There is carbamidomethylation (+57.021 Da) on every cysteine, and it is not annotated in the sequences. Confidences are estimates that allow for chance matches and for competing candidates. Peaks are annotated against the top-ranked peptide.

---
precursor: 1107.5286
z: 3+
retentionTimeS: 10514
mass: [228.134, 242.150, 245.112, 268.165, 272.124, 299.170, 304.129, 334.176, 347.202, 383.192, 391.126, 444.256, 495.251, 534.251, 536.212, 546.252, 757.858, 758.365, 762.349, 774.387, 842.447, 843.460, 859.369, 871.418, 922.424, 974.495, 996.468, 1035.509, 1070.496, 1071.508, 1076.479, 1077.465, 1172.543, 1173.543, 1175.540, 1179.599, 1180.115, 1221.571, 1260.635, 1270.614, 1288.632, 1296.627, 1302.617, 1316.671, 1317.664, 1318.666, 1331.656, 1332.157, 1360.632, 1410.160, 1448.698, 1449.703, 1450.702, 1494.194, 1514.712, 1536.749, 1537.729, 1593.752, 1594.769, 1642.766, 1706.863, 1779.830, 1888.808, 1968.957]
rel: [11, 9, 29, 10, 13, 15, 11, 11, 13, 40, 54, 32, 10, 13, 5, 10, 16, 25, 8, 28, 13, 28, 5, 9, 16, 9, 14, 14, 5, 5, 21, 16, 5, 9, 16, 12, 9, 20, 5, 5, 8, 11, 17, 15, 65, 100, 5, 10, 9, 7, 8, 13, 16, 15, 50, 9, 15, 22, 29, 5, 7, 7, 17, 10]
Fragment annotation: 334.176 = b3; 347.202 = y3; 757.858 = y13++; 758.365 = y13++ isotope; 762.349 = y6; 1076.479 = y9; 1175.540 = y10; 1270.614 = y11-H2O; 1288.632 = y11; 1302.617 = y23++; 1514.712 = y13; 1537.729 = b28++; 1642.766 = y14
Candidate: GIYPAVDPLDSTSTM(ox)LQPEIVGQEHYDTAR at M+1 - very low; alternatively GIYPAVDPLDSTSTM(ox)LQ(deam)PEIVGQEHYDTAR - very low
Deamidation and a 13C precursor both add about 1 Da.
Observed mass: 3319.564 Da (M+1 peak)

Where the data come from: The sample: organism: cyanobacterial consortium (Candidatus Phormidium alkaliphilum with heterotrophic bacteria); material: cell pellet; treatment: 13C-bicarbonate (2% 13C); setting: stirred photobioreactor, 16:8 h light:dark. The peptides come from proteins digested with trypsin. Setup: Q Exactive, HCD.